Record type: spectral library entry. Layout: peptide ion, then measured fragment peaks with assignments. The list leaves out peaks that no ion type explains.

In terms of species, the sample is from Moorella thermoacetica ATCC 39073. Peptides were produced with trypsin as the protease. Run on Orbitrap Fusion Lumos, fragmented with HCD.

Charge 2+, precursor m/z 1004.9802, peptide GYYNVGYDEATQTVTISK
• m/z: 136.076 Int.: 100 imm(Y)
• m/z: 186.124 Int.: 12 internal-NV-CO
• m/z: 193.097 Int.: 33 a2+
• m/z: 214.118 Int.: 13 internal-NV
• m/z: 221.092 Int.: 16 b2+
• m/z: 234.145 Int.: 36 y2+
• m/z: 250.118 Int.: 9 internal-YN-CO
• m/z: 271.140 Int.: 9 internal-NVG
• m/z: 278.114 Int.: 55 internal-YN
• m/z: 347.229 Int.: 12 y3+
• m/z: 377.182 Int.: 8 internal-YNV
• m/z: 384.154 Int.: 19 b3+
• m/z: 448.277 Int.: 42 y4+
• m/z: 498.199 Int.: 14 b4+
• m/z: 547.346 Int.: 18 y5+
• m/z: 569.274 Int.: 8 a5+
• m/z: 580.240 Int.: 14 b5-NH3+
• m/z: 597.266 Int.: 15 b5+
• m/z: 637.256 Int.: 11 b6-NH3+
• m/z: 648.394 Int.: 21 y6+
• m/z: 776.456 Int.: 9 y7+
• m/z: 877.501 Int.: 19 y8+
• m/z: 1077.581 Int.: 15 y10+
• m/z: 1192.603 Int.: 25 y11+
• m/z: 1355.668 Int.: 15 y12+
• m/z: 1394.685 Int.: 7 y13-H2O+
• m/z: 1412.691 Int.: 65 y13+
• m/z: 1511.757 Int.: 11 y14+
Confidence: 99%

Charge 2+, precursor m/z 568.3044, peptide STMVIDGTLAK
• m/z: 129.103 Int.: 14 y1-H2O+
• m/z: 130.086 Int.: 9 y1-NH3+
• m/z: 147.113 Int.: 12 y1+
• m/z: 161.092 Int.: 16 a2+
• m/z: 171.077 Int.: 9 b2-H2O+
• m/z: 189.087 Int.: 21 b2+
• m/z: 201.124 Int.: 24 y2-NH3+
• m/z: 203.121 Int.: 21 internal-MV-CO
• m/z: 218.150 Int.: 9 y2+
• m/z: 231.116 Int.: 10 internal-MV
• m/z: 302.117 Int.: 44 b3-H2O+
• m/z: 320.128 Int.: 11 b3+
• m/z: 331.235 Int.: 8 y3+
• m/z: 489.303 Int.: 23 y5+
• m/z: 604.332 Int.: 32 y6+
• m/z: 717.415 Int.: 100 y7+
• m/z: 816.482 Int.: 60 y8+
• m/z: 947.525 Int.: 37 y9+
Confidence: 99%

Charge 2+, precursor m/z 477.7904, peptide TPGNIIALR
• m/z: 155.082 Int.: 8 internal-PG
• m/z: 158.093 Int.: 6 y1-NH3+
• m/z: 171.113 Int.: 22 a2+
• m/z: 175.119 Int.: 18 y1+
• m/z: 199.108 Int.: 12 b2+
• m/z: 238.119 Int.: 5 b3-H2O+
• m/z: 256.130 Int.: 4 b3+
• m/z: 269.125 Int.: 14 internal-PGN
• m/z: 288.204 Int.: 4 y2+
• m/z: 353.146 Int.: 3 b4-NH3+
• m/z: 359.241 Int.: 23 y3+
• m/z: 370.173 Int.: 7 b4+
• m/z: 382.209 Int.: 9 internal-PGNI
• m/z: 418.754 Int.: 14 y8-NH3++
• m/z: 427.267 Int.: 71 y8++
• m/z: 468.787 Int.: 6 precursor-H2O++
• m/z: 469.280 Int.: 4 precursor-NH3++
• m/z: 472.325 Int.: 58 y4+
• m/z: 483.256 Int.: 3 b5+
• m/z: 585.409 Int.: 27 y5+
• m/z: 699.452 Int.: 31 y6+
• m/z: 739.447 Int.: 6 y7-NH3+
• m/z: 756.474 Int.: 100 y7+
• m/z: 853.528 Int.: 16 y8+
Confidence: 99%

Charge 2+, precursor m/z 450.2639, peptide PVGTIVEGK
• m/z: 129.103 Int.: 11 y1-H2O+
• m/z: 130.087 Int.: 5 y1-NH3+
• m/z: 147.113 Int.: 7 y1+
• m/z: 169.134 Int.: 100 a2+
• m/z: 186.123 Int.: 6 y2-H2O+
• m/z: 197.129 Int.: 20 b2+
• m/z: 204.134 Int.: 31 y2+
• m/z: 254.150 Int.: 28 b3+
• m/z: 272.160 Int.: 7 internal-GTI
• m/z: 315.167 Int.: 19 y3-H2O+
• m/z: 333.177 Int.: 24 y3+
• m/z: 337.188 Int.: 8 b4-H2O+
• m/z: 355.198 Int.: 7 b4+
• m/z: 371.229 Int.: 11 internal-VGTI
• m/z: 432.246 Int.: 23 y4+
• m/z: 545.328 Int.: 8 y5+
• m/z: 646.377 Int.: 6 y6+
• m/z: 685.385 Int.: 8 y7-H2O+
• m/z: 703.399 Int.: 80 y7+
• m/z: 784.460 Int.: 4 y8-H2O+
• m/z: 802.468 Int.: 35 y8+
Confidence: 99%